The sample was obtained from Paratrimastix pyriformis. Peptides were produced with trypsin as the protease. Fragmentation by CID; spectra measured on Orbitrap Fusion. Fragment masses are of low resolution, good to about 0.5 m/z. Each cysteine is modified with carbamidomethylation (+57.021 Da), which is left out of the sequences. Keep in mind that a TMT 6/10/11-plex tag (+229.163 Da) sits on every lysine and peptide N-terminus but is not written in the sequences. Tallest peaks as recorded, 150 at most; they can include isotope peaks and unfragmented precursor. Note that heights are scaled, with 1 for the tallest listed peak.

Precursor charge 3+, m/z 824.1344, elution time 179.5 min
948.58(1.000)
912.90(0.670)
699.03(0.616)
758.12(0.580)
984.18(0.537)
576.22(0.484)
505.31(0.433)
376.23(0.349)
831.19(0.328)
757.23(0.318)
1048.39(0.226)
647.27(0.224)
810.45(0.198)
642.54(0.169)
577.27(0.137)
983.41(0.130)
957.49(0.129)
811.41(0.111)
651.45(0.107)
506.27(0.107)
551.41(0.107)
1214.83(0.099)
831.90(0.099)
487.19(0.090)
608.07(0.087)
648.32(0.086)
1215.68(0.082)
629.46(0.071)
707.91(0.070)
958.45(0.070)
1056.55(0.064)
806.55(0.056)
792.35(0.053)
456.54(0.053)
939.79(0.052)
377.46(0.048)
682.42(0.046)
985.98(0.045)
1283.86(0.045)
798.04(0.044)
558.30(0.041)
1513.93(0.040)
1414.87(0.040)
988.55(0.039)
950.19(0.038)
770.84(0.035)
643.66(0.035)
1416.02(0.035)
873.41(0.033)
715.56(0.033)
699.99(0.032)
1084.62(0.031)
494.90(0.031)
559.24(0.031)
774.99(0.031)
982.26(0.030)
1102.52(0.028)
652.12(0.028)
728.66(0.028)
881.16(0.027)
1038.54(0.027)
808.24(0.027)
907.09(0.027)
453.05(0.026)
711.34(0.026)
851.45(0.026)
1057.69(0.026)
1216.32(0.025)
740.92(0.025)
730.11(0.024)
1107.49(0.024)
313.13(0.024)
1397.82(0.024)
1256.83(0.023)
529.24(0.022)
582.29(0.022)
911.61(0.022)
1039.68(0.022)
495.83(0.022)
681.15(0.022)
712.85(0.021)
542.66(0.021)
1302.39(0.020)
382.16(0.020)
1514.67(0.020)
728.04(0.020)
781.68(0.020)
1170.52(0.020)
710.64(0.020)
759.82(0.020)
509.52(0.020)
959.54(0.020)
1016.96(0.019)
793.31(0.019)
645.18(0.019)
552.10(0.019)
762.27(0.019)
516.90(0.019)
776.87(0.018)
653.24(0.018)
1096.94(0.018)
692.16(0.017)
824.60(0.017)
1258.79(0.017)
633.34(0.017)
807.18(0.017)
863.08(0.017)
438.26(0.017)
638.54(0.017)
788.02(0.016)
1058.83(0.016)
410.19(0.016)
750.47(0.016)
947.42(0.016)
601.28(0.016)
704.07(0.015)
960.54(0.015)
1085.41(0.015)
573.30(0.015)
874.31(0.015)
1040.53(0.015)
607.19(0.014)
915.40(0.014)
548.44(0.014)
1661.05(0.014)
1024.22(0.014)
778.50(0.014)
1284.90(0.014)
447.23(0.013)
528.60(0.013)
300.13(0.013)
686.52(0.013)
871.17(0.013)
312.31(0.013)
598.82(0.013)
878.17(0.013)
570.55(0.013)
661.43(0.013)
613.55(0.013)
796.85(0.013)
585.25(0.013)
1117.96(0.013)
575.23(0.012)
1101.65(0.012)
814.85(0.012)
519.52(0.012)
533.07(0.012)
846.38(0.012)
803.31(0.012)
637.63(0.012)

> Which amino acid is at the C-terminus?
That is lysine (K).

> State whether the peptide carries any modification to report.
No, there is none to report.

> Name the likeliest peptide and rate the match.
IISSENDLISIVFYAAEK
Estimated confidence: very high, 99%

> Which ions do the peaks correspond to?
b14 2+ 912.90, b11-H2O 2+ 699.03, y3 576.22, y2 505.31, y1 376.23, b13 2+ 831.19, b12 2+ 757.23, b17 2+ 1048.39, y4 647.27, y5 810.45, b10-H2O 2+ 642.54, y3 13C 577.27, b16 2+ 983.41, y6 957.49, y5 13C 811.41, b10 2+ 651.45, y2 13C 506.27, b8 2+ 551.41, b9 1214.83, y2-H2O 487.19, b9 2+ 608.07, y4 13C 648.32, b9 13C 1215.68, b11 2+ 707.91, y6 13C 958.45, y7 1056.55, y3-H2O 558.30, b12 1513.93, b11 1414.87, b7 988.55, b11 13C 1416.02, b6 873.41, b8-NH3 1084.62, y7-H2O 1038.54, y7 13C 1057.69, y9 1256.83, y7-H2O 13C 1039.68, b6 13C 874.31

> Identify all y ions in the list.
y1, y2, y3, y4, y5, y6, y7 and y9.

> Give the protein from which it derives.
X-ray repair cross-complementing protein 5 (PAPYR_2269, A0ABQ8UV38), residues 86 to 103.

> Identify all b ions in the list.
b6, b7, b8, b9, b10, b11, b12, b13, b14, b16 and b17.